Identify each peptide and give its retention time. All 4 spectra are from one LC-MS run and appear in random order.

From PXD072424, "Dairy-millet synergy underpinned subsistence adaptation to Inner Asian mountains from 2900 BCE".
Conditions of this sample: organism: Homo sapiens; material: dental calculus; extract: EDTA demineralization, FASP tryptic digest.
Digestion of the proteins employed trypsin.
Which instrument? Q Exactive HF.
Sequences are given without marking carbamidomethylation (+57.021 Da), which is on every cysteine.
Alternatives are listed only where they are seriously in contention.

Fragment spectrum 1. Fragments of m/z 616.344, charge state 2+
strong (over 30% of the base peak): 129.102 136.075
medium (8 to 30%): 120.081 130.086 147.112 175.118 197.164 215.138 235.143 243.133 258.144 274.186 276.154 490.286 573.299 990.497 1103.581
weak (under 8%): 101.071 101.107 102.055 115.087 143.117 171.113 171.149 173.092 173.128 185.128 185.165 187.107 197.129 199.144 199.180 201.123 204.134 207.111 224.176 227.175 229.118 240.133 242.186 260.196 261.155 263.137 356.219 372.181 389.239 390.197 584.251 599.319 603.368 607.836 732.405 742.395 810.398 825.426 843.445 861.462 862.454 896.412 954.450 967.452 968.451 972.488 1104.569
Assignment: KIEQ[Deamidated]Q[Deamidated]LTLEK
Chance of being right: 99%
Interpreted peaks: y1-H2O at 129.102; y8 at 990.497; y1 at 147.112; y1-NH3 at 130.086; y2-H2O at 258.144; y9 at 1103.581; y4 at 490.286; y2 at 276.154; y3 at 389.239; b7 at 843.445; imm(E) at 102.055; y7 at 861.462; a1 at 101.107; y8-H2O at 972.488; y6 at 732.405; b2 at 242.186; b7-H2O at 825.426; b2-H2O at 224.176; y5 at 603.368; b6 at 742.395
Elution time: 29.2 minutes

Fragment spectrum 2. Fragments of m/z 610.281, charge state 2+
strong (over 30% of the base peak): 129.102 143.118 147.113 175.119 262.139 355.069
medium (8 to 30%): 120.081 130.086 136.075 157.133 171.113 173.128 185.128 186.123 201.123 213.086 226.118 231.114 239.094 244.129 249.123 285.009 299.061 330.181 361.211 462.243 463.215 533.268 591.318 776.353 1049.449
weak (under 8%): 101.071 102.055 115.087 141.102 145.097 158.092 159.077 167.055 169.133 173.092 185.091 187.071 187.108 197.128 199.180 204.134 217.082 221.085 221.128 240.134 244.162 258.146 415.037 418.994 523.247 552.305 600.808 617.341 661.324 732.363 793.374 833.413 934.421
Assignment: GLDGTDQATADR
Chance of being right: 99%
Interpreted peaks: y1 at 175.119; a2 at 143.118; b2 at 171.113; y7 at 776.353; y5 at 533.268; y10 at 1049.449; y6 at 661.324; imm(Q) at 101.071; y9 at 934.421; y1-NH3 at 158.092; a3 at 258.146
Elution time: 20.6 minutes

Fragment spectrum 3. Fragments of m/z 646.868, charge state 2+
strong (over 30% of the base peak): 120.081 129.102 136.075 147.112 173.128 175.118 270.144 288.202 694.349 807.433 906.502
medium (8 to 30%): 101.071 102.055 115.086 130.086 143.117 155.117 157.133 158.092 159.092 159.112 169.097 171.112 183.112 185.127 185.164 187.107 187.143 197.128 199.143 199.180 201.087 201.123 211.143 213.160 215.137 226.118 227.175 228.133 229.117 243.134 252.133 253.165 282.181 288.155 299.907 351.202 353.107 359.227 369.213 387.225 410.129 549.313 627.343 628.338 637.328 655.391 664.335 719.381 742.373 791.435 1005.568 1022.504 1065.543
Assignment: VSTVVLGAYDLR
Chance of being right: 99%
Interpreted peaks: y6 at 694.349; y2 at 288.202; y7 at 807.433; y8 at 906.502; y1 at 175.118; b3-H2O at 270.144; imm(Y) at 136.075; internal TV-CO at 173.128; internal TV at 201.123; b4 at 387.225; b4-H2O at 369.213; internal VL-CO at 185.164; b3 at 288.155; y5 at 637.328; internal VL at 213.160; y9 at 1005.568; internal TV-H2O at 183.112; internal LG at 171.112; b2 at 187.107; internal LG-CO at 143.117; y1-NH3 at 158.092; a2 at 159.112; internal DL at 229.117; a4 at 359.227; internal VV at 199.143; b2-H2O at 169.097
Elution time: 43.2 minutes

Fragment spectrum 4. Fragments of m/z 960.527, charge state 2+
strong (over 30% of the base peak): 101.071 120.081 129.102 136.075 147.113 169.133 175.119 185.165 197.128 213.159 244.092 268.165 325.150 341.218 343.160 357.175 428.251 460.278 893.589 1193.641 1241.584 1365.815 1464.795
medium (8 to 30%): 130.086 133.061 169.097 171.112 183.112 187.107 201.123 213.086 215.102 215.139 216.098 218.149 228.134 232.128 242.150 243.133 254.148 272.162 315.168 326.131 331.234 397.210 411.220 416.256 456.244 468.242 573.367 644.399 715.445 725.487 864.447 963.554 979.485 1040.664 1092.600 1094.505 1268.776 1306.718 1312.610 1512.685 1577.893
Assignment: VN[Deamidated]QIGTLTETFAAIELAK
Chance of being right: 95%
Interpreted peaks: b3 at 343.160; imm(F) at 120.081; imm(Q) at 101.071; y11 at 1193.641; y14 at 1464.795; internal N[Deamidated]QI at 357.175; y1 at 147.113; b3-H2O at 325.150; y1-H2O at 129.102; a4 at 428.251; y4 at 460.278; y2-NH3 at 201.123; b4 at 456.244; y9 at 963.554; y2 at 218.149; y12 at 1306.718; y6 at 644.399; b3-NH3 at 326.131; y5 at 573.367; y10 at 1092.600; y15 at 1577.893; a3 at 315.168; y1-NH3 at 130.086; y7 at 715.445; internal IGT-H2O at 254.148; a2 at 187.107; y3 at 331.234; b2 at 215.102; internal IGT at 272.162
Elution time: 57.9 minutes